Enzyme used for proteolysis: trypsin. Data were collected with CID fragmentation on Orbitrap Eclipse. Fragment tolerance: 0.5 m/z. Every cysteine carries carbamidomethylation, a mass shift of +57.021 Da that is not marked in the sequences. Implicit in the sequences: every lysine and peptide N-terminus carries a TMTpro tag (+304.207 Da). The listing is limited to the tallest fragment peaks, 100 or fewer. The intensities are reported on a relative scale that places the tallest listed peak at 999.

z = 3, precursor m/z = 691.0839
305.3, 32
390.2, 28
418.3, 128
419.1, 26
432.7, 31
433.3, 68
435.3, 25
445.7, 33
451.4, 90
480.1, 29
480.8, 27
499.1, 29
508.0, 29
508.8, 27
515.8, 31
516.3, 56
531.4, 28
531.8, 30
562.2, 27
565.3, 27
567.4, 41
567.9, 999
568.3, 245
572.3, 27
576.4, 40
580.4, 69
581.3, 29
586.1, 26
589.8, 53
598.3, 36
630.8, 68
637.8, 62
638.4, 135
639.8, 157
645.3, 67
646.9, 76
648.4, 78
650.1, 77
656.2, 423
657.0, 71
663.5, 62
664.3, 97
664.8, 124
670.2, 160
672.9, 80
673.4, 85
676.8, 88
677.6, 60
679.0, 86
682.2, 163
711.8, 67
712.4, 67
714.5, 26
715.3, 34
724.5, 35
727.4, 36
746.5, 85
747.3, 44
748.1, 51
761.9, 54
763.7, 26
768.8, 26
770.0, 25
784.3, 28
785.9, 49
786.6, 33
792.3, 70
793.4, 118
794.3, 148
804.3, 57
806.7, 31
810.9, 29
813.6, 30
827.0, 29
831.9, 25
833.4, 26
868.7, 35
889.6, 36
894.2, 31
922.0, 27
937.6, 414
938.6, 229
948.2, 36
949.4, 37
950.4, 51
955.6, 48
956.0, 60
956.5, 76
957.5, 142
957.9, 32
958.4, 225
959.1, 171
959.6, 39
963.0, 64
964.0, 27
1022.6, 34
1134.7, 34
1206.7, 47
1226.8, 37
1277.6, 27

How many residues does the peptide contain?
11 residues long.

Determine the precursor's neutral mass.
By the relation M = (m/z − 1.00728) × 3, M is 2070.230 Da.

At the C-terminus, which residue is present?
That is lysine (K).

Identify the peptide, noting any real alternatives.
- GAKPGDPLFEK: very high, 99%

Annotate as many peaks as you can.
451.4: y1
567.9: b6²⁺
580.4: y2
581.3: y2 iso1
664.3: b8-H2O²⁺ or b8-NH3²⁺
673.4: b8²⁺
727.4: y3
746.5: b9²⁺
937.6: y5
938.6: y5 iso1
1134.7: b6
1206.7: y8

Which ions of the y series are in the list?
y1, y2, y3, y5 and y8.

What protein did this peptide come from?
phospholipase C (KY5_7016, A0A291QKM9), residues 258 to 268.